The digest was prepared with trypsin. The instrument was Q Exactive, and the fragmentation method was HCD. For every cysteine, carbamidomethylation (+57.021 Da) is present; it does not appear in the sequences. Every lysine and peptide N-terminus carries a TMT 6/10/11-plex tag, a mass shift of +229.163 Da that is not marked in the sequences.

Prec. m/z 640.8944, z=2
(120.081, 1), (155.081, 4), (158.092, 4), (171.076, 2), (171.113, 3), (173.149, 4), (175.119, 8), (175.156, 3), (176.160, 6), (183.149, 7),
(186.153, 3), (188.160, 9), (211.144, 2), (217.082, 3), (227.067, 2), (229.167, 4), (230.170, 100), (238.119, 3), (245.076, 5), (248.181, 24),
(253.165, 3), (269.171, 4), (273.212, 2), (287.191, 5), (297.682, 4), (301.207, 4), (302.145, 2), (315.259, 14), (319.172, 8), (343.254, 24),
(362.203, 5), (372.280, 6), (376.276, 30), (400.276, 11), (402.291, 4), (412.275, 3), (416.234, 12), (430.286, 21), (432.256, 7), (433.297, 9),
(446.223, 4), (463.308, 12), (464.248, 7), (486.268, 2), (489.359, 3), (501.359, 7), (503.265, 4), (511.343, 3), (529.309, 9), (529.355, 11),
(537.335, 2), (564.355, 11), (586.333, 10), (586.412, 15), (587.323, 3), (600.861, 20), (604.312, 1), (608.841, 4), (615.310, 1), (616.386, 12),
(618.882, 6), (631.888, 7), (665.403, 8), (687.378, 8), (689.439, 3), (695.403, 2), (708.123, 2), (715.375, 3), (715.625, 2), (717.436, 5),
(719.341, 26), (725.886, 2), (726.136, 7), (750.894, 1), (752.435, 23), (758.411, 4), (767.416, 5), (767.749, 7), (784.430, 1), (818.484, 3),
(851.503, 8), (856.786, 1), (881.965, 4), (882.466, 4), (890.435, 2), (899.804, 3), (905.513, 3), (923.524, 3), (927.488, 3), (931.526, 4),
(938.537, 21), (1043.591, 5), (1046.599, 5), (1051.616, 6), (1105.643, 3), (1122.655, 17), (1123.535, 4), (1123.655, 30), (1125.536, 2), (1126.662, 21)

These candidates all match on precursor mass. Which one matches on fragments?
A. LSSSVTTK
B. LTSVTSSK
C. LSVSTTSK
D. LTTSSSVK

Answer: C

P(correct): 0.99
Annotated peaks:
tag ion: 230.170
a1: 315.259
b1: 343.254
y1: 376.276
a2: 402.291
b2-H2O: 412.275
b2: 430.286
y2: 463.308
a3: 501.359
b3-H2O: 511.343
b3: 529.355
y3: 564.355
b4: 616.386
prec-H2O²⁺: 631.888
y4: 665.403
a5: 689.439
b5: 717.436
y5: 752.435
b6: 818.484
y6: 851.503
b7: 905.513
y7: 938.537